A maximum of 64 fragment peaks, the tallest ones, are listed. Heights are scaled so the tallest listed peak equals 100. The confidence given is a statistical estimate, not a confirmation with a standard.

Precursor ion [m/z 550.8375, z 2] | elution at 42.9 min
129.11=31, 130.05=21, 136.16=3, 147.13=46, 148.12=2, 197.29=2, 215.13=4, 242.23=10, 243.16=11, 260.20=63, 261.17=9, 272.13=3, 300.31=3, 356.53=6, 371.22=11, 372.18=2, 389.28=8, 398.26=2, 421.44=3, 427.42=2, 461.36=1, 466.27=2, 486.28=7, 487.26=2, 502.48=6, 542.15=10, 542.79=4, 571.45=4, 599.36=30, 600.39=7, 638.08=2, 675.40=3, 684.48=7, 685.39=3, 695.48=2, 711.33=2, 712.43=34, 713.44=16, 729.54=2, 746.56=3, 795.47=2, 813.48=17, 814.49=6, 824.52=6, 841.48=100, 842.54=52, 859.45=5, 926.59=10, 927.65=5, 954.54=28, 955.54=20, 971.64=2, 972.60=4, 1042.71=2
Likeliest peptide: KDKEVIQLK (prob. 99%)
Modified residues: none | Chemical formula: C49H89N13O15 | Mass error: +0.3 ppm | Matched intensity: 70% | Precursor neutral mass: 1099.660 Da | Order not shown by the fragments: D2-K3, E4-I6
Peak assignments:
129.11=31 <y(1)-H2O>, 130.05=21 <?>, 136.16=3 <?>, 147.13=46 <y(1)>, 148.12=2 <?>, 197.29=2 <?>, 215.13=4 <?>, 242.23=10 <y(2)-H2O>, 243.16=11 <y(2)-NH3>, 260.20=63 <y(2)>, 261.17=9 <?>, 272.13=3 <?>, 300.31=3 <?>, 356.53=6 <?>, 371.22=11 <y(3)-NH3>, 372.18=2 <?>, 389.28=8 <?>, 398.26=2 <?>, 421.44=3 <?>, 427.42=2 <?>, 461.36=1 <?>, 466.27=2 <?>, 486.28=7 <?>, 487.26=2 <?>, 502.48=6 <?>, 542.15=10 <prec-H2O++>, 542.79=4 <?>, 571.45=4 <?>, 599.36=30 <?>, 600.39=7 <?>, 638.08=2 <?>, 675.40=3 <?>, 684.48=7 <?>, 685.39=3 <?>, 695.48=2 <b(6)-H2O>, 711.33=2 <?>, 712.43=34 <y(6)-NH3>, 713.44=16 <b(6)>, 729.54=2 <y(6)>, 746.56=3 <?>, 795.47=2 <?>, 813.48=17 <a(7)>, 814.49=6 <?>, 824.52=6 <b(7)-NH3>, 841.48=100 <b(7)>, 842.54=52 <b(7) iso1>, 859.45=5 <?>, 926.59=10 <a(8)>, 927.65=5 <?>, 954.54=28 <b(8)>, 955.54=20 <?>, 971.64=2 <?>, 972.60=4 <y(8)>, 1042.71=2 <?>

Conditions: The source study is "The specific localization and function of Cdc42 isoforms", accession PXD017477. Organism: Homo sapiens. Recorded for this sample: strain: HEK; material: cell lysate; extract: GFP-Trap immunoprecipitation, on-bead trypsin/LysC digest; time: 2 days after transfection. Protease: trypsin. The mass spectrometer used was Orbitrap Fusion, with HCD as the fragmentation method. Fragment m/z values are accurate only to about 0.5.